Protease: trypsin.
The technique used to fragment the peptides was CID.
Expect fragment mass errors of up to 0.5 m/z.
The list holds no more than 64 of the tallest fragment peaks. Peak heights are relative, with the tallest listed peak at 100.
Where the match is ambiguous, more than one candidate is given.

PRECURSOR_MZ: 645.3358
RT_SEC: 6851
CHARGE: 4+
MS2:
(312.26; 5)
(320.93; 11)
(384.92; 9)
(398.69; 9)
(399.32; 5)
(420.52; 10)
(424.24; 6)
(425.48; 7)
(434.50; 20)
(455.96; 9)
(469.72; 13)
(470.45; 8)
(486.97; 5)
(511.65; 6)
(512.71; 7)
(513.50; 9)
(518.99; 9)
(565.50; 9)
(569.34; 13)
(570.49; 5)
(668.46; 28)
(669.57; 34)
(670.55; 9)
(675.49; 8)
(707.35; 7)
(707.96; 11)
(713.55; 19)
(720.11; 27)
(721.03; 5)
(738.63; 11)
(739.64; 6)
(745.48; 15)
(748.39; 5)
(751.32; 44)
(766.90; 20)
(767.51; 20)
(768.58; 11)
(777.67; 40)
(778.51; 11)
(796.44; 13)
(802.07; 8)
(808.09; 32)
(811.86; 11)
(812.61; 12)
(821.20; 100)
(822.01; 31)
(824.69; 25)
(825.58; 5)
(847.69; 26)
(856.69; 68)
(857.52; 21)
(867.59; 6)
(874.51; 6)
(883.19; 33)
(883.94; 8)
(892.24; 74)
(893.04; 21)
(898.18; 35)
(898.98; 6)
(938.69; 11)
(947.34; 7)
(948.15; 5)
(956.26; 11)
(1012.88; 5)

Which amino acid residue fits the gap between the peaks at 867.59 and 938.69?
The gap equals 71.10 and corresponds to alanine (A), which has a residue mass of 71.04.

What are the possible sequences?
{"LRELGVQAASDTVSDTEREFLNK": 0.99}

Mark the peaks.
398.69 (b7(2+)) | 399.32 (b3) | 434.50 (b8(2+)) | 469.72 (b9(2+)) | 513.50 (b10(2+)) | 518.99 (y8(2+) or y13(3+)) | 569.34 (b5) | 570.49 (b5+i) | 668.46 (b6) | 669.57 (y11(2+)) | 720.11 (y12(2+)) | 777.67 (y13(2+)) | 796.44 (b7) | 821.20 (y14(2+)) | 856.69 (y15(2+)) | 867.59 (b8) | 892.24 (y16(2+)) | 938.69 (b9) | 956.26 (y17(2+) or b18-H2O(2+))